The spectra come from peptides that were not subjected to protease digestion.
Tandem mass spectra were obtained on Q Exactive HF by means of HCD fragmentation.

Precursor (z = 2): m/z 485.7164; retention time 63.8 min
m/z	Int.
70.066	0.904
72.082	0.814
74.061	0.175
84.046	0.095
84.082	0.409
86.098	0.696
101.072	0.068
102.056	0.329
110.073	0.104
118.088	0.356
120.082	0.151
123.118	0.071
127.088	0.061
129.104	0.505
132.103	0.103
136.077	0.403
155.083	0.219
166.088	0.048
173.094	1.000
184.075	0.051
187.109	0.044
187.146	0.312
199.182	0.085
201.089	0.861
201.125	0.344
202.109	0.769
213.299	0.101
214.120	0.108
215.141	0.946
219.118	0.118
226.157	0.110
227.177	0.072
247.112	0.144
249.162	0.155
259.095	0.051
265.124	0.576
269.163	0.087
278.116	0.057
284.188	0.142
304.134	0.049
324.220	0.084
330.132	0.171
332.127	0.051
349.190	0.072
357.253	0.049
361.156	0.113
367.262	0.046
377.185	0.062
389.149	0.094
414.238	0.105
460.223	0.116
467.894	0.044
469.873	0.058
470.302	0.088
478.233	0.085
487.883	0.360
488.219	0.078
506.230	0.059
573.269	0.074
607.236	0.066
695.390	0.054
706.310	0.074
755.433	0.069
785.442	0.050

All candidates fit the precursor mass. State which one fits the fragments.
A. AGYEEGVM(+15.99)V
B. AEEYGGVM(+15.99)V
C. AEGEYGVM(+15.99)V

It is B, AEEYGGVM(+15.99)V.

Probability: 99%
Assignments: {"72.082": "imm. V", "84.046": "imm. E-H2O", "102.056": "imm. E", "118.088": "y1", "136.077": "imm. Y", "173.094": "a2", "201.089": "b2", "201.125": "y2-CH4SO", "214.120": "int(GGV)", "247.112": "y2-H2O", "265.124": "y2", "278.116": "int(YGG)", "304.134": "int(GVM(+15.99))", "330.132": "b3", "361.156": "int(GGVM(+15.99))", "377.185": "int(YGGV)", "414.238": "y5-CH4SO", "478.233": "y5", "607.236": "b6", "706.310": "b7"}